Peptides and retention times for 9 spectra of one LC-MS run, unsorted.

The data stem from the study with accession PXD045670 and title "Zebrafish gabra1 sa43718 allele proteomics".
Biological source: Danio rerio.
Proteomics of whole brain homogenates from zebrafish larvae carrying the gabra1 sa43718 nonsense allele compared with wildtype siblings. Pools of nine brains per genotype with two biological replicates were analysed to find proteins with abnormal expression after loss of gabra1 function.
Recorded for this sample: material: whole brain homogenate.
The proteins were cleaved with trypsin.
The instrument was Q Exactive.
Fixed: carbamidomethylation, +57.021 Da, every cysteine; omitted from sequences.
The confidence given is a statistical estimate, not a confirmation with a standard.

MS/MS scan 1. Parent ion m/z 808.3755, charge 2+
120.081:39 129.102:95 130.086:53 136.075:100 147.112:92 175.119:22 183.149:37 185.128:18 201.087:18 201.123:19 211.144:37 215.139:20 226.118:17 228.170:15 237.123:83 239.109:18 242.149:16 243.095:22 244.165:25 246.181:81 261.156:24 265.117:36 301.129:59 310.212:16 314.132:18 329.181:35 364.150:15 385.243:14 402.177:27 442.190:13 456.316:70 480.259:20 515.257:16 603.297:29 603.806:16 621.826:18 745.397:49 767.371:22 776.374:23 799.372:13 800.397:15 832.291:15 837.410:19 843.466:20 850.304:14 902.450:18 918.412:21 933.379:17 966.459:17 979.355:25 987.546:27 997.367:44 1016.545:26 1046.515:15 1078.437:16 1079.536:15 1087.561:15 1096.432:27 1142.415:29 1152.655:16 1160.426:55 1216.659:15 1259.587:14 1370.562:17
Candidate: EAM[+15.9949]DHSYFYPIVK, firm
Marked peaks:
120.081  Imm-F
129.102  y_1-H2O
130.086  y_1-NH3
136.075  Imm-Y
147.112  y_1
201.087  b_2
228.170  y_2-H2O
246.181  y_2
310.212  internal PIV
456.316  y_4
776.374  parent-CH4SO^2
799.372  parent-H2O^2
832.291  b_7-H2O
850.304  b_7
979.355  b_8-H2O
997.367  b_8
1016.545  y_8
1096.432  b_9-CH4SO
1142.415  b_9-H2O
1160.426  b_9
1370.562  b_11
RT (min): 146.8

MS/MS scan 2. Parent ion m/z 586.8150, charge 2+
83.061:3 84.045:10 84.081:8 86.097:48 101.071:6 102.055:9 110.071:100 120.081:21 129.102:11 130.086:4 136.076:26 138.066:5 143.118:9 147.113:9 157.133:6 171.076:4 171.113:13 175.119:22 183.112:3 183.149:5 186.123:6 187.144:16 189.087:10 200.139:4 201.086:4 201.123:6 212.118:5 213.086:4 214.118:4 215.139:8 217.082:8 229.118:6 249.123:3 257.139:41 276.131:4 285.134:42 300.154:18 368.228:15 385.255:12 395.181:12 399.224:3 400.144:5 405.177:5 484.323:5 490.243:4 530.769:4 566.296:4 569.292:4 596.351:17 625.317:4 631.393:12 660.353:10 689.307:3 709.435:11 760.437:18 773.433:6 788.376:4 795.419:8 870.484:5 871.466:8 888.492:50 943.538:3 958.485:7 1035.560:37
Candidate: HFQEFVPLR, firm
Marked peaks:
84.045  Imm-E-H2O
86.097  Imm-L/I
101.071  Imm-Q
102.055  Imm-E
110.071  Imm-H
120.081  Imm-F
175.119  y_1
257.139  a_2
285.134  b_2
368.228  y_3-NH3
385.255  y_3
395.181  b_3-H2O
405.177  internal FQE
484.323  y_4
631.393  y_5
689.307  b_5
760.437  y_6
788.376  b_6
870.484  y_7-H2O
871.466  y_7-NH3
888.492  y_7
1035.560  y_8
Likely co-fragmented peptide: VAEVLGIAPM[+15.9949]R (2+), giving b_2 171.113, b_3 300.154, b_4 399.224, y_4 490.243, y_6 660.353, y_7 773.433
RT (min): 139.5

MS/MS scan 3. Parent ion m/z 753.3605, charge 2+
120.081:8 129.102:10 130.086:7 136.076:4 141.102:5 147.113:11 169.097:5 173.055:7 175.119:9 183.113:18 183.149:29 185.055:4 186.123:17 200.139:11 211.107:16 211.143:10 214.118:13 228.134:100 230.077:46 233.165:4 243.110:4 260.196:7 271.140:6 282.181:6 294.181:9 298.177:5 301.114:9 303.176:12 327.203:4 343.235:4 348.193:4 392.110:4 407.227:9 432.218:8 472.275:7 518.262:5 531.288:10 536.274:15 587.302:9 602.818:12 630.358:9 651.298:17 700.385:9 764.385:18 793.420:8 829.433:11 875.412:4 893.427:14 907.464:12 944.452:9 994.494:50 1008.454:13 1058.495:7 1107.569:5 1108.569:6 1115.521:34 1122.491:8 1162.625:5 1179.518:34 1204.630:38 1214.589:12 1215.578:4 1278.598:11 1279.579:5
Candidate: LNVGNDELDEM[+15.9949]LK, firm
Marked peaks:
129.102  y_1-H2O
130.086  y_1-NH3
147.113  y_1
200.139  a_2
211.107  b_2-NH3
228.134  b_2
260.196  y_2
271.140  internal NVG
327.203  b_3
343.235  y_3-CH4SO
392.110  internal DEM[+15.9949]
407.227  y_3
472.275  y_4-CH4SO
518.262  y_4-H2O
536.274  y_4
587.302  y_5-CH4SO
651.298  y_5
700.385  y_6-CH4SO
764.385  y_6
829.433  y_7-CH4SO
875.412  y_7-H2O
893.427  y_7
944.452  y_8-CH4SO
1008.454  y_8
1058.495  y_9-CH4SO
1115.521  y_10-CH4SO
1122.491  y_9
1179.518  y_10
1214.589  y_11-CH4SO
1278.598  y_11
Likely co-fragmented peptide: DGGAPISNYVVEQR (2+), giving b_2 173.055, y_1 175.119, b_3 230.077, b_4 301.114, y_2 303.176, y_3 432.218, y_4 531.288, y_5 630.358, y_6 793.420, y_7 907.464, y_8 994.494, y_10 1204.630
RT (min): 143.6

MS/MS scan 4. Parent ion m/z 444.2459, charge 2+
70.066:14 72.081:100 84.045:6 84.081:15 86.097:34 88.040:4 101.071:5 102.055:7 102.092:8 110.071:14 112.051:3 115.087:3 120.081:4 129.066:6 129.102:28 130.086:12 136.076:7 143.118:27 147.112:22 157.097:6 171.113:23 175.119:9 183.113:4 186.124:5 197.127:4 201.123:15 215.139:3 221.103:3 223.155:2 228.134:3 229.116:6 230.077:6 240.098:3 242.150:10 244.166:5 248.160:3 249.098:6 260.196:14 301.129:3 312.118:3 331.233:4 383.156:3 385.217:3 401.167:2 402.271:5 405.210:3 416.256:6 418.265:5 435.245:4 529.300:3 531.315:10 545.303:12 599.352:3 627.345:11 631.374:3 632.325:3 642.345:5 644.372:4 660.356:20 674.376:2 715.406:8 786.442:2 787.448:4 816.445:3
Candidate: AGVEEAALK, firm
Marked peaks:
72.081  Imm-V
84.045  Imm-E-H2O
84.081  Imm-K-NH3
86.097  Imm-L/I
101.071  a_2
102.055  Imm-E
129.066  b_2
129.102  y_1-H2O
130.086  y_1-NH3
147.112  y_1
157.097  internal GV
201.123  internal VE-CO
228.134  b_3
229.116  internal VE
260.196  y_2
331.233  y_3
401.167  internal EEAA
402.271  y_4
531.315  y_5
642.345  y_6-H2O
660.356  y_6
816.445  y_8
Likely co-fragmented peptide: VAAVEAVAR (2+), giving b_2 171.113, y_1 175.119, b_3 242.150, y_5 545.303, y_6 644.372, y_7 715.406, y_8 786.442
RT (min): 94.7

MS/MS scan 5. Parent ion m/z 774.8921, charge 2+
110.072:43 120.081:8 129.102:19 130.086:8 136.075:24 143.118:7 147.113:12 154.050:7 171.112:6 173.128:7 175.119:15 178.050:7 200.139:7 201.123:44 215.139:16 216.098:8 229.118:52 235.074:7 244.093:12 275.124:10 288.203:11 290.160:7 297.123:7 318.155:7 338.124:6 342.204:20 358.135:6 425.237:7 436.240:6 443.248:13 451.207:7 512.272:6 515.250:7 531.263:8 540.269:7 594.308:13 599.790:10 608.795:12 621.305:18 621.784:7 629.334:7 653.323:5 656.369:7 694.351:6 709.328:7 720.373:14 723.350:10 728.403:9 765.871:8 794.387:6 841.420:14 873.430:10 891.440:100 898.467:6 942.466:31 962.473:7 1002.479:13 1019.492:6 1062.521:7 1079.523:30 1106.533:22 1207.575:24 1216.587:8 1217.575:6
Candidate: DLLTSQPAEGTTSTK, firm
Marked peaks:
129.102  y_1-H2O
130.086  y_1-NH3
147.113  y_1
201.123  a_2
215.139  internal LT
216.098  internal SQ
229.118  b_2
342.204  b_3
425.237  b_4-H2O
436.240  y_4
443.248  b_4
512.272  b_5-H2O
594.308  y_6
723.350  y_7
794.387  y_8
873.430  y_9-H2O
891.440  y_9
1002.479  y_10-NH3
1019.492  y_10
1106.533  y_11
1207.575  y_12
RT (min): 124.1

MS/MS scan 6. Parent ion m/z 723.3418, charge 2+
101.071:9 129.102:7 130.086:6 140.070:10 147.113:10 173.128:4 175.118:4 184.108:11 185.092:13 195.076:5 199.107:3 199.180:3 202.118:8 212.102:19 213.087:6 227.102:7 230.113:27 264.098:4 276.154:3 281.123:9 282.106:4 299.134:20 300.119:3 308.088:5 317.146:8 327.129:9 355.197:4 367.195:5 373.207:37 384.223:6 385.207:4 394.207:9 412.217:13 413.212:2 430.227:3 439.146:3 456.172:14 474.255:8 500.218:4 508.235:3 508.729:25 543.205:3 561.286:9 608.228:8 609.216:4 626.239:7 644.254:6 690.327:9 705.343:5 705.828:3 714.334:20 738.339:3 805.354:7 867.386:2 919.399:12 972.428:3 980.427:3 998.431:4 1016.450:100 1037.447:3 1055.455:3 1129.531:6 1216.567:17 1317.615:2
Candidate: QTSLPNDESTPEK, firm
Marked peaks:
101.071  a_1
129.102  y_1-H2O
130.086  y_1-NH3
147.113  y_1
199.107  internal TP
202.118  a_2
212.102  b_2-H2O
213.087  b_2-NH3
227.102  internal PE
230.113  b_2
276.154  y_2
299.134  b_3-H2O
300.119  b_3-NH3
317.146  b_3
327.129  internal PND
355.197  y_3-H2O
373.207  y_3
412.217  b_4-H2O
430.227  b_4
456.172  internal PNDE
474.255  y_4
500.218  y_9-NH3^2
508.729  y_9^2
543.205  internal PNDES
561.286  y_5
644.254  internal PNDEST
690.327  y_6
714.334  parent-H2O^2
738.339  b_7-H2O
805.354  y_7
867.386  b_8-H2O
919.399  y_8
972.428  b_9
998.431  y_9-H2O
1016.450  y_9
1055.455  b_10-H2O
1129.531  y_10
1216.567  y_11
1317.615  y_12
RT (min): 96.5

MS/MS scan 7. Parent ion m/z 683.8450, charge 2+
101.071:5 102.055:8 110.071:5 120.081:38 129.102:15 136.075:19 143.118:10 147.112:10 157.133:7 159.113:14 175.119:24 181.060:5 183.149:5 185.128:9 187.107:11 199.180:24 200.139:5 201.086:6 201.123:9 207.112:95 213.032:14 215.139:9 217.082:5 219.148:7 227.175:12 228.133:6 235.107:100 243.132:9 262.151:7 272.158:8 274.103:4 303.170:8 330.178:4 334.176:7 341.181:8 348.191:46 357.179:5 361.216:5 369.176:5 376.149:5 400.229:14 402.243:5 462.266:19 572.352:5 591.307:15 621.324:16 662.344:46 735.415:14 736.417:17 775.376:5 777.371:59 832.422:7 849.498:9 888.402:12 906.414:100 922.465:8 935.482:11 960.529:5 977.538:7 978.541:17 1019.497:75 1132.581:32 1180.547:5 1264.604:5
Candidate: SFLLEDAETVSR, firm
Marked peaks:
102.055  Imm-E
120.081  Imm-F
159.113  internal VS-CO
175.119  y_1
187.107  internal VS
199.180  internal LL-CO
201.086  internal AE
201.123  internal TV
207.112  a_2
215.139  internal LE-CO
227.175  internal LL
235.107  b_2
243.132  internal LE
262.151  y_2
330.178  b_3-H2O
348.191  b_3
361.216  y_3
462.266  y_4
591.307  y_5
662.344  y_6
777.371  y_7
888.402  y_8-H2O
906.414  y_8
1019.497  y_9
1132.581  y_10
Likely co-fragmented peptide: ESGIEIYAVGVAR (2+), giving b_2 217.082, b_3 274.103, y_4 402.243, y_6 572.352, y_7 735.415, y_9 977.538
RT (min): 155.3

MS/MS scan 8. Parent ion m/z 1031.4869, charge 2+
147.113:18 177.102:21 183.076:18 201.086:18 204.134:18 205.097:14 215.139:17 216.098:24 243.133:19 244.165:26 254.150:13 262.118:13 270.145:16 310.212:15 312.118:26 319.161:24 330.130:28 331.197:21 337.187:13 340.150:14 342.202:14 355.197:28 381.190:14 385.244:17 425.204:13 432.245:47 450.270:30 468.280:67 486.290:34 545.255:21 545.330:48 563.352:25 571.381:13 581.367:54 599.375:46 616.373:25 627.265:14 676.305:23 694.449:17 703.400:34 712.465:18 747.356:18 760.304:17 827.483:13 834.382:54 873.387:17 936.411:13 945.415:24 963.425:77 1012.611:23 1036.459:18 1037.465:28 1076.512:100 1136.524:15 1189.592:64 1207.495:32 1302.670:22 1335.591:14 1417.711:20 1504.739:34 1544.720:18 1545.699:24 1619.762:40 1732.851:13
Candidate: EAELDSDLLIESASEESPK, firm
Marked peaks:
147.113  y_1
183.076  b_2-H2O
201.086  b_2
215.139  internal EL-CO
243.133  internal EL
244.165  y_2
312.118  b_3-H2O
330.130  b_3
331.197  y_3
342.202  internal DLL
425.204  b_4-H2O
627.265  b_6-H2O
676.305  y_6
747.356  y_7
760.304  b_7
834.382  y_8
873.387  b_8
945.415  y_9-H2O
963.425  y_9
1076.512  y_10
1189.592  y_11
1302.670  y_12
1417.711  y_13
1504.739  y_14
1619.762  y_15
1732.851  y_16
RT (min): 167.6

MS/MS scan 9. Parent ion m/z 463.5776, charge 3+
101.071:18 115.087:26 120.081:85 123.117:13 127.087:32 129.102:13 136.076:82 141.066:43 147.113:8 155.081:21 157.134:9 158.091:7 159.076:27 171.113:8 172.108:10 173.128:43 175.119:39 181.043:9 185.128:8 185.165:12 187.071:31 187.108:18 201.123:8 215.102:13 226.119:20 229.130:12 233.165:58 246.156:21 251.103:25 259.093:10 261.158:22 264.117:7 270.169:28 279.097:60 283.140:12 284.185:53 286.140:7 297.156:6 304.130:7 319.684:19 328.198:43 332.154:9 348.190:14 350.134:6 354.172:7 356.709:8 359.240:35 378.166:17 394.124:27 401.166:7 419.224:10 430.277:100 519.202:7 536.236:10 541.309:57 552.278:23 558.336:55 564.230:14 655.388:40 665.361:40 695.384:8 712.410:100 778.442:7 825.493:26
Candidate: ADYDVIGPQALAR, firm
Marked peaks:
101.071  Imm-Q
127.087  internal GP-CO
136.076  Imm-Y
155.081  internal GP
157.134  internal AL-CO
158.091  y_1-NH3
159.076  a_2
171.113  internal IG
175.119  y_1
185.128  internal AL
187.071  b_2
187.108  internal DV-CO
215.102  internal DV
226.119  internal PQ
229.130  y_2-NH3
246.156  y_2
251.103  internal DY-CO
279.097  internal DY
283.140  internal GPQ
297.156  internal PQA
319.684  y_6-NH3^2
328.198  y_6^2
350.134  b_3
356.709  y_7^2
359.240  y_3
378.166  internal YDV
394.124  internal DYD
430.277  y_4
536.236  a_5
541.309  y_5-NH3
558.336  y_5
564.230  b_5
655.388  y_6
695.384  y_7-NH3
712.410  y_7
825.493  y_8
RT (min): 152.8